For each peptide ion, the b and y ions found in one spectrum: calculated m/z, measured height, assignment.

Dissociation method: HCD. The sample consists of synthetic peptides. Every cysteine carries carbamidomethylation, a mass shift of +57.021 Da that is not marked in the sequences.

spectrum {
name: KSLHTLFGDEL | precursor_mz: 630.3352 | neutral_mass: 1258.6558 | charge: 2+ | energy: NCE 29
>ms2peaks
564.79:100%(b10²⁺)  500.27:69%(b9²⁺)  999.53:47%(b9)  466.28:37%(b4)  1128.57:37%(b10)
680.41:31%(b6)  827.48:29%(b7)  132.10:27%(y1)  580.26:22%(y5)  284.17:19%(b5²⁺)
261.14:14%(y2)  884.50:11%(b8)  567.32:10%(b5)  433.19:9%(y4)  329.22:8%(b3)
414.24:8%(b7²⁺)  931.45:8%(y8)  693.35:7%(y6)  794.39:6%(y7)  1131.57:6%(y10)
376.17:5%(y3)  442.75:4%(b8²⁺)  216.13:3%(b2)  1044.54:3%(y9)
}

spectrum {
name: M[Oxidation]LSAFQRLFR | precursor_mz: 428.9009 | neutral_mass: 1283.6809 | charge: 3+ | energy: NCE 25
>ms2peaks
512.79:100%(y8²⁺)  569.33:22%(y9²⁺)  469.27:14%(y7²⁺)  433.75:13%(y6²⁺)  360.22:8%(y5²⁺)
261.13:5%(b2)  296.19:3%(y4²⁺)  175.12:2%(y1)  435.27:1%(y3)
}

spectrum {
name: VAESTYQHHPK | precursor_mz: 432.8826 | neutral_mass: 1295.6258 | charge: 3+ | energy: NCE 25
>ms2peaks
599.29:100%(y10²⁺)  563.77:49%(y9²⁺)  244.17:19%(y2)  499.25:18%(y8²⁺)  171.11:17%(b2)
809.41:5%(y6)  381.22:4%(y3)  455.73:4%(y7²⁺)  518.28:3%(y4)  646.34:3%(y5)
997.48:3%(y8)  147.11:2%(y1)  910.45:2%(y7)
}

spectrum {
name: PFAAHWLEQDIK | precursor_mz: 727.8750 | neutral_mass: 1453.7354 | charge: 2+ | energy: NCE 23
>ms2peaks
260.20:100%(y2)  1195.55:100%(b10)  598.28:75%(b10²⁺)  931.49:75%(y7)  316.17:50%(b3)
387.20:50%(b4)  524.26:50%(b5)  605.81:50%(y10²⁺)  710.34:50%(b6)  1068.55:50%(y8)
147.11:25%(y1)  679.35:25%(y11²⁺)  745.41:25%(y6)  1139.58:25%(y9)
}

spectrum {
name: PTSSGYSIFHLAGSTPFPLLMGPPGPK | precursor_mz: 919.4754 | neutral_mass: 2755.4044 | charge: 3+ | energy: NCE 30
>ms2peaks
1006.58:100%(y10)  1250.70:67%(y12)  552.31:48%(y6)  495.29:45%(y5)  683.35:38%(y7)
796.44:35%(y8)  539.25:34%(b10²⁺)  503.79:29%(y10²⁺)  199.11:26%(b2)  909.52:19%(y9)
1279.66:16%(y25²⁺)  595.80:15%(b11²⁺)  1495.80:14%(y15)  1566.83:14%(y16)  1077.50:12%(b10)
631.31:11%(b12²⁺)  1153.64:11%(y11)  793.37:10%(b8)  398.24:9%(y4)  1351.74:9%(y13)
659.82:8%(b13²⁺)  1190.58:8%(b11)  286.14:7%(b3)  455.26:7%(y9²⁺)  244.17:6%(y2)
940.44:6%(b9)  1261.62:6%(b12)  1438.78:6%(y14)  1506.72:6%(b15)  593.26:5%(b6)
908.99:5%(y18²⁺)  1192.63:5%(y23²⁺)  1330.18:5%(y26²⁺)  1679.92:5%(y17)  753.86:4%(b15²⁺)
1236.14:4%(y24²⁺)  301.19:2%(y3)  373.17:2%(b4)  625.85:2%(y12²⁺)  703.34:2%(b14²⁺)
875.93:2%(b17²⁺)  982.53:2%(y19²⁺)  1082.58:2%(y21²⁺)  1318.64:2%(b13)  1405.67:2%(b14)
1750.84:2%(b17)  577.33:1%(y11²⁺)
}

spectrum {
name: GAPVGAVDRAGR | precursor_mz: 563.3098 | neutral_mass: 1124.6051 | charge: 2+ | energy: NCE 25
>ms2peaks
499.28:100%(y10²⁺)  459.28:64%(y4)  667.34:36%(b8)  325.19:9%(b4)  801.43:9%(y8)
175.12:8%(y1)  226.12:8%(b3)  453.25:8%(b6)  951.50:8%(b11)  303.18:7%(y3)
552.31:6%(b7)  401.22:5%(y8²⁺)  382.21:4%(b5)  534.80:4%(y11²⁺)  574.31:3%(y5)
673.37:3%(y6)  900.50:3%(y9)  744.41:2%(y7)  823.44:2%(b9)  372.71:1%(y7²⁺)
}

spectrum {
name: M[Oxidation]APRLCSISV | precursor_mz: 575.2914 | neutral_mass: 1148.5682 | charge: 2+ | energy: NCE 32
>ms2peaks
205.12:100%(y2)  832.38:84%(b7)  945.46:61%(b8)  931.50:35%(y8)  118.09:25%(y1)
219.08:19%(b2)  416.69:17%(b7²⁺)  745.35:15%(b6)  1032.50:13%(b9)  373.18:9%(b6²⁺)
516.75:7%(b9²⁺)  585.32:6%(b5)  472.23:4%(b4)  1002.54:3%(y9)  318.20:2%(y3)
473.24:2%(b8²⁺)  405.23:1%(y4)
}